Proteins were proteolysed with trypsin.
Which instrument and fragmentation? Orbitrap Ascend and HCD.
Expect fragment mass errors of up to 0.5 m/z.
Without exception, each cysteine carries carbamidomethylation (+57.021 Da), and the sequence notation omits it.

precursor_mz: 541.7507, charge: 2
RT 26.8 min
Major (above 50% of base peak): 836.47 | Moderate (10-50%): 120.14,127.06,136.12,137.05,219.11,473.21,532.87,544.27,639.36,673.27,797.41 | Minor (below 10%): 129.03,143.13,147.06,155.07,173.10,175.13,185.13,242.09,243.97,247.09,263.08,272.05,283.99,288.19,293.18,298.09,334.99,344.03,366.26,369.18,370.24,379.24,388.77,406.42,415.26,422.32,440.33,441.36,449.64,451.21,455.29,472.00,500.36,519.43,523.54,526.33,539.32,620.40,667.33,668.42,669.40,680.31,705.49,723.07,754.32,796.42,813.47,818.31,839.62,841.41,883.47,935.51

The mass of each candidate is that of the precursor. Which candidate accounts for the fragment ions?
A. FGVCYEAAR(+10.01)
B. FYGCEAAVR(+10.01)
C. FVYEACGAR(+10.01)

FVYEACGAR(+10.01), listed as C.

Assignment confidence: secure, 99%
Assigned peaks: {"Y immonium": 136.12, "y1": 185.13, "a2": 219.11, "b2": 247.09, "y4": 473.21, "precursor-H2O++": 532.87, "b4": 539.32, "y5": 544.27, "y6": 673.27, "y7-H2O": 818.31, "y7": 836.47, "y8": 935.51}